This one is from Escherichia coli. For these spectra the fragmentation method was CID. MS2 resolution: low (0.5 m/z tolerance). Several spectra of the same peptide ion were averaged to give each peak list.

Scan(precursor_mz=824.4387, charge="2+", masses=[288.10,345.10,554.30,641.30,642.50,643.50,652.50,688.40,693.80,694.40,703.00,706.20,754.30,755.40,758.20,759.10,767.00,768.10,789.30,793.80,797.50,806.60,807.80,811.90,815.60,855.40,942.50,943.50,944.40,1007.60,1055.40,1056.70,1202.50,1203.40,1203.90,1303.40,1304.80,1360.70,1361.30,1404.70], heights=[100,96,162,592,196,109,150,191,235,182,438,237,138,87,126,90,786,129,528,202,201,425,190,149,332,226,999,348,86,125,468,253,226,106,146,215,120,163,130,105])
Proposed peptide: DKTTFISTISHELR
Assignment confidence: 99%
Chemical formula: C72H118N20O24
Explained intensity: 62%
Protein's organism: Escherichia coli
Stretches of unproven order: H11-E12, L13-R14
Ions assigned: y2 = 288.10, b3 = 345.10, y4 = 554.30, y5 = 641.30, y11^2 = 652.50, b6-H2O = 688.40, y12^2 = 703.00, b6 = 706.20, y6 = 754.30, y6 M+1 = 755.40, y13^2 = 767.00, precursor-H2O^2 = 815.60, y7 = 855.40, y8 = 942.50, y8 M+1 = 943.50, b9 = 1007.60, y9 = 1055.40, y10 = 1202.50, y10 M+1 = 1203.40, b12 = 1360.70, y12 = 1404.70